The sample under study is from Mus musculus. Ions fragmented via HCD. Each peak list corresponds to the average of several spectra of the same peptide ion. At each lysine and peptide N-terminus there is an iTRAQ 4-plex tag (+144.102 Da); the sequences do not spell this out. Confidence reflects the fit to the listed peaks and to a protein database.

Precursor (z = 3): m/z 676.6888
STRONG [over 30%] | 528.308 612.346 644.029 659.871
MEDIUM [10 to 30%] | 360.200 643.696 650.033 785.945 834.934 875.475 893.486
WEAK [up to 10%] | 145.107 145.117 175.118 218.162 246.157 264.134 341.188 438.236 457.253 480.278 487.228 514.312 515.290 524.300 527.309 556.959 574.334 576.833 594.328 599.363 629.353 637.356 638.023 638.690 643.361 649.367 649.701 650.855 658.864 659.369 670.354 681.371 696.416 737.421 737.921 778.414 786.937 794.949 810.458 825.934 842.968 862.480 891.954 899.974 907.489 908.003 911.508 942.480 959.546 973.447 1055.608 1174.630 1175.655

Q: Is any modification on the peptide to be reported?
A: Yes, it bears phosphorylation on S10.

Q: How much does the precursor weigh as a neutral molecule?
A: That works out to 2027.045 Da: (m/z − 1.00728) × 3.

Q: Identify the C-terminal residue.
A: Arginine [R].

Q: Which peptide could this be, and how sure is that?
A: TNPPTQKPPS[+79.9663]PPVSGR, 0.99

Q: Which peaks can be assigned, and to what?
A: [(175.118, "y1"), (515.290, "y5"), (612.346, "y6"), (973.447, "y9"), (487.228, "y9(2+)"), (834.934, "y14(2+)"), (556.959, "y14(3+)"), (891.954, "y15(2+)"), (246.157, "b1"), (360.200, "b2"), (457.253, "b3"), (1055.608, "b7"), (528.308, "b7(2+)"), (576.833, "b8(2+)"), (681.371, "y7-H3PO4"), (341.188, "y7-H3PO4(2+)"), (778.414, "y8-H3PO4"), (875.475, "y9-H3PO4"), (438.236, "y9-H3PO4(2+)"), (574.334, "y10-H3PO4(2+)"), (737.421, "y13-H3PO4(2+)"), (785.945, "y14-H3PO4(2+)"), (825.934, "y14-H2O(2+)"), (842.968, "y15-H3PO4(2+)"), (659.871, "b10-H3PO4(2+)"), (218.162, "a1"), (644.029, "p-H3PO4(3+)"), (599.363, "int PTQK"), (696.416, "int PPTQK"), (145.107, "whole tag"), (737.921, "y13-H3PO4(2+) 13C")]